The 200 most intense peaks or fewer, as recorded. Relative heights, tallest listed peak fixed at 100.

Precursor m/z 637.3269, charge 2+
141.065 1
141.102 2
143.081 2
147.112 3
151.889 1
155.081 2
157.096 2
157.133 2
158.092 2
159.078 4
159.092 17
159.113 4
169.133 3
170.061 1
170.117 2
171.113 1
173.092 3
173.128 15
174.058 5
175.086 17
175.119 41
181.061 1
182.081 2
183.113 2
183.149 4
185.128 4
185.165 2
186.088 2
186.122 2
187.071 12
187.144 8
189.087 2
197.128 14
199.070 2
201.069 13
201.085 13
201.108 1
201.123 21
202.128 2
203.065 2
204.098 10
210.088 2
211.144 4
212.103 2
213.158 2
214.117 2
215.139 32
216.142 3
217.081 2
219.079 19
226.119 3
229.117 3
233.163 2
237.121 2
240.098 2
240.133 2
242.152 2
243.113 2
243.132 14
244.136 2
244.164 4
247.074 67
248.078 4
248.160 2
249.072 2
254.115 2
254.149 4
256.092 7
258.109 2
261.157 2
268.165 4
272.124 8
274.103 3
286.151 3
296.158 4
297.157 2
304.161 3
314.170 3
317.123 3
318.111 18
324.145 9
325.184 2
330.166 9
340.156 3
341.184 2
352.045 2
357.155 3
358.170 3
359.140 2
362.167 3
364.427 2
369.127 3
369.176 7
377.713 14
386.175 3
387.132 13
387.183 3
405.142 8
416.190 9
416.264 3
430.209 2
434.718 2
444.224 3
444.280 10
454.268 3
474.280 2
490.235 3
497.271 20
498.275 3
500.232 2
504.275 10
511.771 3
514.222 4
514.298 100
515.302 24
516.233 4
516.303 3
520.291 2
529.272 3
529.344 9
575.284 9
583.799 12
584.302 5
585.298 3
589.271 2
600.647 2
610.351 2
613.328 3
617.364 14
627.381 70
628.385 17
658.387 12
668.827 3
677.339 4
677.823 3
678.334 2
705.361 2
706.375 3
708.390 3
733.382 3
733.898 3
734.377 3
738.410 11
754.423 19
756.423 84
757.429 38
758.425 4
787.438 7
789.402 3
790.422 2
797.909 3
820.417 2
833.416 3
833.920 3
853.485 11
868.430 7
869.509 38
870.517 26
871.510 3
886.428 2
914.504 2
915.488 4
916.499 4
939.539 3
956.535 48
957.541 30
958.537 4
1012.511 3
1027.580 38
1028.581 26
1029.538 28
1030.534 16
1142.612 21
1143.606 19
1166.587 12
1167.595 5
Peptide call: MDASLEIPLER
ID confidence: very strong
Error: +0.7 ppm
Bonds covered: 9 of 10
Precursor neutral mass: 1272.639 Da
Order not shown by the fragments: P8-L9
Peak assignments: 175.119 y1, 304.161 y2, 514.298 y4, 627.381 y5, 756.423 y6, 869.509 y7, 956.535 y8, 1027.580 y9, 1142.612 y10, 247.074 b2, 318.111 b3, 405.142 b4, 158.092 y1-17, 286.151 y2-18, 497.271 y4-17, 610.351 y5-17, 738.410 y6-18, 387.132 b4-18, 219.079 a2, 141.065 internal AS-18, 159.078 internal AS, 173.128 internal SL-28, 183.113 internal SL-18, 183.149 internal IP-28, 187.071 internal DA, 201.123 internal SL, 211.144 internal IP, 215.139 internal LE-28, 243.132 internal LE, 256.092 internal DAS-18, 274.103 internal DAS, 330.166 internal SLE, 202.128 internal SL M+1, 216.142 internal LE-28 M+1, 244.136 internal LE M+1, 248.078 b2 M+1, 498.275 y4-17 M+1, 515.302 y4 M+1, 516.303 y4 M+2, 628.385 y5 M+1, 757.429 y6 M+1, 870.517 y7 M+1, 957.541 y8 M+1, 958.537 y8 M+2, 1028.581 y9 M+1, 1143.606 y10 M+1

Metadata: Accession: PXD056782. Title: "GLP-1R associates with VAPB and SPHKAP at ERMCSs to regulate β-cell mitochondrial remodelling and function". Sample origin: Rattus norvegicus. Sample conditions: material: beta cell line (insulinoma cells); extract: anti-FLAG co-immunoprecipitate, on-bead tryptic digest. Proteolytic enzyme: trypsin. Instrument: Q Exactive, HCD.